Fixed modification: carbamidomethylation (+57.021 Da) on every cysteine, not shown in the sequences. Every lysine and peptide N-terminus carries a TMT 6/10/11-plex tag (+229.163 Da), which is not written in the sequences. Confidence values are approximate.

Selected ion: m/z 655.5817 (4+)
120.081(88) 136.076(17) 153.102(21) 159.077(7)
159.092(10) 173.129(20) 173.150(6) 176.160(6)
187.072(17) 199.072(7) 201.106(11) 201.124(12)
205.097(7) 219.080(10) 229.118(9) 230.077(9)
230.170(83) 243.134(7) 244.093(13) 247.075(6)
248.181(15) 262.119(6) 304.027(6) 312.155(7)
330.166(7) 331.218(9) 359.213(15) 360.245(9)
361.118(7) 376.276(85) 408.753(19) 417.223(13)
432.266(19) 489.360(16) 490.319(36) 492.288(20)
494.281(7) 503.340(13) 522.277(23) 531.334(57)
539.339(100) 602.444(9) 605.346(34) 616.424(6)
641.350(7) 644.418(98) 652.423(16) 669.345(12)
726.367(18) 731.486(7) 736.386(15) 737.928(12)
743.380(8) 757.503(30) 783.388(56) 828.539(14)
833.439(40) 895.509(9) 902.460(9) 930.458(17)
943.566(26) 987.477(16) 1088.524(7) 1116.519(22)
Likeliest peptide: EYFGGFGEVESIELPMDNK, near certain, 99%
Modifications: only the fixed ones
Calculated mass: 2618.2980 Da
Precursor mass error: -0.1 ppm
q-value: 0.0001
Protein match: Heterogeneous nuclear ribonucleoprotein D0 (Hnrnpd, Q60668)
Location: 200-218
Taxon: Mus musculus
Measured neutral mass: 2618.298 Da
Order taken from the database: V9-L14
Annotation: imm. F (120.08) | imm. Y (136.08) | cleaved tag (230.17) | int. FGG (262.12) | int. ESI-H2O (312.16) | int. ESI (330.17) | a(1) (331.22) | b(1) (359.21) | int. MDN (361.12) | y(1) (376.28) | y(5)^2 (417.22) | y(2) (490.32) | a(2) (494.28) | b(2) (522.28) | y(3) (605.35) | a(3) (641.35) | b(3) (669.35) | b(4) (726.37) | y(4) (736.39) | b(5) (783.39) | y(5) (833.44) | a(6) (902.46) | b(6) (930.46) | b(7) (987.48) | a(8) (1088.52) | b(8) (1116.52)

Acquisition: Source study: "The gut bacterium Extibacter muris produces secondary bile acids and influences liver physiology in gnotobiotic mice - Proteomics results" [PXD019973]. Derived from Mus musculus. Experimental condition: material: liver. Digest: trypsin. MS instrument: Q Exactive HF.